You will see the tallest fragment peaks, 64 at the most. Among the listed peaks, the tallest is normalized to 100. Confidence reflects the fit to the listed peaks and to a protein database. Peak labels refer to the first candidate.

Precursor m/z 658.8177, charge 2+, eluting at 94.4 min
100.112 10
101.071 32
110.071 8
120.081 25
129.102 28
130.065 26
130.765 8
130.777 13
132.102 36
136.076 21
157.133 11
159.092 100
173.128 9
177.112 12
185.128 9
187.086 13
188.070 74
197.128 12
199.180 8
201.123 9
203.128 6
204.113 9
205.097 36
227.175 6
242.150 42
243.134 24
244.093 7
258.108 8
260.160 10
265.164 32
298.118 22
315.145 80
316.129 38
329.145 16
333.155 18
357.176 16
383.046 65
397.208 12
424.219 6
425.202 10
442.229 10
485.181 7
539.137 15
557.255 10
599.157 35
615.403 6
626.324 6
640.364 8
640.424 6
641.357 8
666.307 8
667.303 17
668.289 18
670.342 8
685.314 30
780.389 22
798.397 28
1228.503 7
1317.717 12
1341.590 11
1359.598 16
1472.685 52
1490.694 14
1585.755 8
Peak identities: y1 (205.097), y2 (333.155), b2 (258.108), b3 (329.145), b4 (442.229), b6 (685.314), b7 (798.397), y1-H2O (187.086), y2-H2O (315.145), y2-NH3 (316.129), b4-H2O (424.219), b4-NH3 (425.202), b6-H2O (667.303), b6-NH3 (668.289), b7-H2O (780.389), a1 (101.071), int. IQD (357.176), immonium W (159.092)
Proposed sequence: QEAIQDLWQW
Match confidence: 99%
Other contenders: none close
Chemical formula: C61H85N15O18
Monoisotopic mass: 1315.6197 Da
Intensity explained: 39%
Bonds covered: 7 of 9
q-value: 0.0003
Taxon: Homo sapiens
Neutral mass: 1315.621 Da
Order not shown by the fragments: Q1-E2, Q5-D6

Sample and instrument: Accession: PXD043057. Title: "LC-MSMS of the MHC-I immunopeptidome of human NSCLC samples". Taxonomy: Homo sapiens. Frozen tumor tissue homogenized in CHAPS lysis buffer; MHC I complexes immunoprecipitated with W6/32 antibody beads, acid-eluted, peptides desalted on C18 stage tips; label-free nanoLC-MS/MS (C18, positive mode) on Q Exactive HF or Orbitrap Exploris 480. Experimental condition: material: lung tumor tissue; clinical group: non-small cell lung carcinoma; extract: MHC class I immunoprecipitation (W6/32), eluted peptides. Note that the peptides were measured with no protease digestion.